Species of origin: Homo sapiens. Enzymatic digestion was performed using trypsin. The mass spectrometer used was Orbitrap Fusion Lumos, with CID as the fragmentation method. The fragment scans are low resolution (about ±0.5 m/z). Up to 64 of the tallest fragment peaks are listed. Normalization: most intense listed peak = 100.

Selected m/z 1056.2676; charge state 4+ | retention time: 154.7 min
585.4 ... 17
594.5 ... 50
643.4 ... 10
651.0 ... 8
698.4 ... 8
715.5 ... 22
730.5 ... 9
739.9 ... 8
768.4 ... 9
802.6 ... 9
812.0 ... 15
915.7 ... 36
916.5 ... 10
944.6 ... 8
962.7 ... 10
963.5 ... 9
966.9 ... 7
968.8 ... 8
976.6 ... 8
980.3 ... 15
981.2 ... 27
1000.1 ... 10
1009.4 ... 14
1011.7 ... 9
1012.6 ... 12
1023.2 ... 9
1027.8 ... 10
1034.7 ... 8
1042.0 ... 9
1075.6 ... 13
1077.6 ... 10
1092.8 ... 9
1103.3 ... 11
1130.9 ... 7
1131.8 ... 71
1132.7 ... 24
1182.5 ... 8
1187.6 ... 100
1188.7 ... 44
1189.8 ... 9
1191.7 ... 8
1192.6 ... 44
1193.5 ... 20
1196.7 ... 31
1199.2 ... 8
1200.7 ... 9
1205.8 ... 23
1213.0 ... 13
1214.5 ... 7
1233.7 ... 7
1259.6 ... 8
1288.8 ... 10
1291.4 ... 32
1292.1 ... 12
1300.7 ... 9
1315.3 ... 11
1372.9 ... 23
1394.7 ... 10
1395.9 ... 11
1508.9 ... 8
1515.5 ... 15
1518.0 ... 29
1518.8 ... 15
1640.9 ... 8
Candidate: (tmt)-TLSAISSSTDPTSYDGFGPFMPGFDIIPYNDLPALER selected as M+1 (probable, 85%); alternatively other (unlikely, 15%)
PTMs: a TMT 6/10/11-plex tag on the N-terminus; Theoretical neutral mass: 4220.0503 Da; Matched intensity: 65%; Cleavages seen: 16 of 36
Annotated peaks: y5 585.4, y6 698.4, y10 1187.6, y10++ 594.5, y11 1300.7, y11++ 651.0, y16++ 915.7, y17++ 981.2, y19++ 1103.3, y20++ 1131.8, y22++ 1233.7, y23++ 1291.4, y24++ 1372.9, y27++ 1515.5, b5 715.5, b6 802.6, b8 976.6, b9 1077.6, b10 1192.6, b14 1640.9, b18++ 1009.4, b20++ 1130.9, b21++ 1196.7, b27++ 1518.0, b18-H2O++ 1000.1, b27-H2O++ 1508.9, b25-H2O++ or y12-H2O 1395.9, y10 isotope 1188.7, b10 isotope 1193.5